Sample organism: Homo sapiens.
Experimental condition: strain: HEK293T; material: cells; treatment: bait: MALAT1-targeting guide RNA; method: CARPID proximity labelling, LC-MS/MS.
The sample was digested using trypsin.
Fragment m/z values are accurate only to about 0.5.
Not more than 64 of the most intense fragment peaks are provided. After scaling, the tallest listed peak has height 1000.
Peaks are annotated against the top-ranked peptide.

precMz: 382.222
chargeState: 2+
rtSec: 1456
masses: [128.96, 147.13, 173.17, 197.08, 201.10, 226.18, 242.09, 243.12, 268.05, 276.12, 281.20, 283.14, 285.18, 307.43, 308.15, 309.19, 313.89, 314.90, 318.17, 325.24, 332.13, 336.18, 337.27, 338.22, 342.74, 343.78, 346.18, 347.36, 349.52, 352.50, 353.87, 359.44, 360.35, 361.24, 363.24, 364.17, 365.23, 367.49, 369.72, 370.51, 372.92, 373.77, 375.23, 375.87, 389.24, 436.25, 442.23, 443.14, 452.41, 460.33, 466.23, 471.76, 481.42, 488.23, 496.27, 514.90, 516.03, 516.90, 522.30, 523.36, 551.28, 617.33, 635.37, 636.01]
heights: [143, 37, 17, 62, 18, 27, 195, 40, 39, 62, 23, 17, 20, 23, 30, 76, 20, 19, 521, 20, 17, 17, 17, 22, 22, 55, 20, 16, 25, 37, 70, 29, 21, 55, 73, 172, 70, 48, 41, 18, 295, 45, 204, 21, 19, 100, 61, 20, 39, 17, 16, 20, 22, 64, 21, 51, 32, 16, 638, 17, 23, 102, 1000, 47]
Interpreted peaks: 147.13: y1 +K, 276.12: y2 +E, 375.23: y3 +V, 522.30: y4 +F, 635.37: y5 +L, 318.17: y5^2, 128.96: b2 +GA, 242.09: b3 +L, 488.23: b5 +FV, 617.33: b6 +E, 361.24: a4, 372.92: prec-H2O^2, 523.36: y4+i
Candidates:
#1 GALFVEK [very strong]
Modified residues: none
Theoretical neutral mass: 762.4276 Da
Bonds covered: 5 of 6
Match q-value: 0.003
Protein match: Pyruvate carboxylase, mitochondrial (PC, P11498)
Position in protein: 231-237
Cleavage: one end was not made by the enzyme
Order taken from the database: G1-A2